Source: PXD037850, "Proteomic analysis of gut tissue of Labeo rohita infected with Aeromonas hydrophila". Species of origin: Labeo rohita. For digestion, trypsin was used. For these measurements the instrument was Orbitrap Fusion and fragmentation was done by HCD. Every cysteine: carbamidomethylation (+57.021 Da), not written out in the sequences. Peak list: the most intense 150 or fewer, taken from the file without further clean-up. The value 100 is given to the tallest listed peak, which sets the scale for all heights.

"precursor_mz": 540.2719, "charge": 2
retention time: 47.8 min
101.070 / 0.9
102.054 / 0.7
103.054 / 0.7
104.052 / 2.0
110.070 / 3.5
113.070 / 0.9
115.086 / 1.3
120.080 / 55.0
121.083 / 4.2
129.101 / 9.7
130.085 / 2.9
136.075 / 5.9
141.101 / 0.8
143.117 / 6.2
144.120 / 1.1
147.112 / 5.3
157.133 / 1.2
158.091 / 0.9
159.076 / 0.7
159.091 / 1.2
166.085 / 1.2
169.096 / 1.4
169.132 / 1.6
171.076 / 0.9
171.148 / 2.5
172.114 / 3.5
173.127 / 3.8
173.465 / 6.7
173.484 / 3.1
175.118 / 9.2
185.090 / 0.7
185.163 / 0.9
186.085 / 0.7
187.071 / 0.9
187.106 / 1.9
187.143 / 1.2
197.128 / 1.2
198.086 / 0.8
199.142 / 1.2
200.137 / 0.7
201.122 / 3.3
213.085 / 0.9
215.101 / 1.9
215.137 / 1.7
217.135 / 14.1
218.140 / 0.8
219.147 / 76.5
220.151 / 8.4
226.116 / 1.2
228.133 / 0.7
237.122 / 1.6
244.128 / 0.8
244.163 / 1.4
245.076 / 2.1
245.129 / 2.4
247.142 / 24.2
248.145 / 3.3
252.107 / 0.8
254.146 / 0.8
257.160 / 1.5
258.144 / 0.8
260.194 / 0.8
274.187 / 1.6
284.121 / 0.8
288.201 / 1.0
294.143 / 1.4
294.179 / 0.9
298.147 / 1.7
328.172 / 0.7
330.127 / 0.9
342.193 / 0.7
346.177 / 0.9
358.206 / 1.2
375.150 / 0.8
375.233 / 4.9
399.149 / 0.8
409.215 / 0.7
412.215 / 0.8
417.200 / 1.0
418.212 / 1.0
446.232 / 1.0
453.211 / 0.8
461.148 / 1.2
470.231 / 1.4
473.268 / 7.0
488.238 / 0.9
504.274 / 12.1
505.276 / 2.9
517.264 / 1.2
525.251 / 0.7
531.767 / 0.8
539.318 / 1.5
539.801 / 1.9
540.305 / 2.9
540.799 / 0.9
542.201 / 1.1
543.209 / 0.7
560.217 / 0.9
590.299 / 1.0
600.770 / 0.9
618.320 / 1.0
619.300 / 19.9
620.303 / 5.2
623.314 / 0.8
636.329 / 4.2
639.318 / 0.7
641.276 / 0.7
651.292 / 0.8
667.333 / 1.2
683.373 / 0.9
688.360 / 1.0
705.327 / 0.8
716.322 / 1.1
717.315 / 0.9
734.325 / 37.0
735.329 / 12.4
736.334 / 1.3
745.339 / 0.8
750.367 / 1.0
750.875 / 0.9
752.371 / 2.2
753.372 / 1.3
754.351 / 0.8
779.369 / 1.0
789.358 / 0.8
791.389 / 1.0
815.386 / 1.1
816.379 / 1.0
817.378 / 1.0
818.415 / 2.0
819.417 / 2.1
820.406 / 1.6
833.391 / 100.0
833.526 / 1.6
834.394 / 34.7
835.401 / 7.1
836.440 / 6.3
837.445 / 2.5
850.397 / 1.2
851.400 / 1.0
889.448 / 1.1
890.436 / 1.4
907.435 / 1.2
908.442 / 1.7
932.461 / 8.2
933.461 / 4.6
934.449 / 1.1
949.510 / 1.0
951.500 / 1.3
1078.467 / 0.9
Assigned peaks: 175.12 (y1 +R); 274.19 (y2 +V); 375.23 (y3 +T); 504.27 (y4 +E); 619.30 (y5 +D); 734.33 (y6 +D); 833.39 (y7 +V); 417.20 (y7²⁺); 932.46 (y8 +V); 247.14 (b2 +FV); 158.09 (y1-NH3); 257.16 (y2-NH3); 358.21 (y3-NH3); 244.13 (y4-NH3²⁺); 716.32 (y6-H2O); 815.39 (y7-H2O); 219.15 (a2); 171.15 (internal-VV-CO); 173.13 (internal-TV-CO); 187.11 (internal-VD-CO); 199.14 (internal-VV); 201.12 (internal-TV); 215.10 (internal-VD); 245.08 (internal-DE); 330.13 (internal-VDD); 461.15 (internal-DDET); 102.05 (E immonium); 120.08 (F immonium); 121.08 (F immonium 13C); 220.15 (a2 13C); 248.15 (b2 13C); 505.28 (y4 13C); 620.30 (y5 13C); 735.33 (y6 13C); 736.33 (y6 13C2); 834.39 (y7 13C); 835.40 (y7 13C2); 933.46 (y8 13C)
Putative IDs:
1. FVVDDETVR	99%
PTMs: none | Formula: C47H74N12O17 | Calculated monoisotopic mass: 1078.5295 Da | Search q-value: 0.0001 | Observed mass: 1078.529 Da
Probably co-isolated: MLTVYPQTK/2 at m/z 540.79, with 147.11 (y1); 245.13 (b2); 346.18 (b3); 473.27 (y4); 636.33 (y5); 836.44 (y7)